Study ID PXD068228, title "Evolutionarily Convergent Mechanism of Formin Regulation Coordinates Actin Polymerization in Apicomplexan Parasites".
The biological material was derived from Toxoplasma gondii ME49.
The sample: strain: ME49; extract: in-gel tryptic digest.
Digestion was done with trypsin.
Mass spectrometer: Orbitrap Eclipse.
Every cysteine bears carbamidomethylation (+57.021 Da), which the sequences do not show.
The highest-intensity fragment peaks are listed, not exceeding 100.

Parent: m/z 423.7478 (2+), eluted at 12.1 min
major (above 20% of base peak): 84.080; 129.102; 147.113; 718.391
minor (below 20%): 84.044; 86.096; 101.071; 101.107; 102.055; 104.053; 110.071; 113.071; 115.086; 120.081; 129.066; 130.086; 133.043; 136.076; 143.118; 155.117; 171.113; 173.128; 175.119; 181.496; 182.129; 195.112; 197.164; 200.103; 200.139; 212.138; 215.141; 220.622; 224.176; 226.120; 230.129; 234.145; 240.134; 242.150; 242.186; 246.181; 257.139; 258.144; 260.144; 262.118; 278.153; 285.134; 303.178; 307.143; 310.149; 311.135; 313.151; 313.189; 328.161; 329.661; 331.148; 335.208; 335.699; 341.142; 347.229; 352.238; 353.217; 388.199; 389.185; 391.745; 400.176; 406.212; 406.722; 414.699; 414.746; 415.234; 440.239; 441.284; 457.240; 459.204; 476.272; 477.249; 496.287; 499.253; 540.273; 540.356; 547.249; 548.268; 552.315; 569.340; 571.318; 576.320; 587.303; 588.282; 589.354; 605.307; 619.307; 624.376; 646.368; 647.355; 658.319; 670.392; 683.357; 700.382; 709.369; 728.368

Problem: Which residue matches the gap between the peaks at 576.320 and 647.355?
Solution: A difference of 71.035 is observed; it matches alanine (A), residue mass 71.037.

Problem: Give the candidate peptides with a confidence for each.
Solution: KAAGLVCK
Match confidence: high, 99%

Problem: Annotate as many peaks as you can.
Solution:
  147.113 y_1
  307.143 y_2
  406.212 y_3
  576.320 y_5
  647.355 y_6
  718.391 y_7
  200.139 b_2
  441.284 b_5
  540.356 b_6
  700.382 b_7
  129.102 y_1-H2O
  130.086 y_1-NH3
  388.199 y_3-H2O
  389.185 y_3-NH3
  182.129 b_2-H2O
  212.138 b_5-H2O++
  683.357 b_7-NH3
  101.107 a_1
  414.746 p-H2O++
  415.234 p-NH3++
  200.103 internal-AAG
  242.150 internal-AGL
  313.189 internal-AAGL
  84.080 immonium K-NH3
  86.096 immonium L/I
  133.043 immonium C(cam)

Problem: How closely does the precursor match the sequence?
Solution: We calculate m/z 423.7469, so the error is +2.1 ppm.

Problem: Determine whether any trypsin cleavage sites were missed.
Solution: Yes, 1; the enzyme did not cut after K1.